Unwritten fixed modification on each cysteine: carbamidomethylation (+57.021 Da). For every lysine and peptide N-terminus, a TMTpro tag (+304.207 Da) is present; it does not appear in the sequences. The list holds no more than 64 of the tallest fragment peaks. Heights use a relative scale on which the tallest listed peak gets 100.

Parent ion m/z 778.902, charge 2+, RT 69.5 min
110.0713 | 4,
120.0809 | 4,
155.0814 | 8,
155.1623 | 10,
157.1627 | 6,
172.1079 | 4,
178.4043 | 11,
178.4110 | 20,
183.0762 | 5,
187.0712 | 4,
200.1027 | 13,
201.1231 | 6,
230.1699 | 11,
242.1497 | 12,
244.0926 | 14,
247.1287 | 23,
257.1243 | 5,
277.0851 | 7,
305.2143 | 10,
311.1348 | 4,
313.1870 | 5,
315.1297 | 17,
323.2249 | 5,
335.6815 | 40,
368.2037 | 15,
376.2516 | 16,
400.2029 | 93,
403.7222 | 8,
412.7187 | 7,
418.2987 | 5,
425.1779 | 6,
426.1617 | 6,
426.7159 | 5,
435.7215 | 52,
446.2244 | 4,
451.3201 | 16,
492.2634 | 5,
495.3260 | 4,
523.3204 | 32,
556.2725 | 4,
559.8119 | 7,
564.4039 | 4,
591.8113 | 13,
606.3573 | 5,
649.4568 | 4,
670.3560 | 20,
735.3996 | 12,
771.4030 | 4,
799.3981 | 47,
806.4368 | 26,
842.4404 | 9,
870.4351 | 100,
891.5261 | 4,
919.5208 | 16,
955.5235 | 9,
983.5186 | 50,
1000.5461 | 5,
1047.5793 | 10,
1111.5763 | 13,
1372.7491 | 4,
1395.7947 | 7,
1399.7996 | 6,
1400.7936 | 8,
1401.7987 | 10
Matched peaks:
247.1287: y2 +DI
446.2244: y5 +AGA
376.2516: b1 +A
523.3204: b2 +F
670.3560: b3 +M[Oxidation]
799.3981: b4 +E
870.4351: b5 +A
983.5186: b6 +L
1111.5763: b7 +Q
556.2725: y6-H2O
606.3573: b3-CH4SO
735.3996: b4-CH4SO
806.4368: b5-CH4SO
919.5208: b6-CH4SO
1047.5793: b7-CH4SO
495.3260: a2
771.4030: a4
842.4404: a5
955.5235: a6
200.1027: internal-AGA
244.0926: internal-GAD
257.1243: internal-QAG
313.1870: internal-ALQ
315.1297: internal-AGAD
120.0809: imm(F)
305.2143: whole tag
Putative IDs:
  AFM[Oxidation]EALQAGADI [firm, 99%]
Chemical formula: C62[13C]7H110N14[15N]2O22S
Theoretical neutral mass: 1555.7877 Da
Share of listed intensity explained: 51%
Specificity: one end was not made by the enzyme
Stretches of unproven order: A8-A10, D11-I12

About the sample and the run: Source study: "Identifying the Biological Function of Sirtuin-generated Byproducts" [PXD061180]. Sampled organism(s): Homo sapiens. Experimental condition: strain: HCT116; material: cell lysate; extract: soluble fraction after 48-58 °C heat gradient; multiplexed treatments: water control, O-acetyl-ADP-ribose, ADP-ribose, nicotinamide, NAD, AMP (1 mM each). Digestion enzyme: trypsin. Spectra were recorded on Orbitrap Fusion Lumos using HCD fragmentation.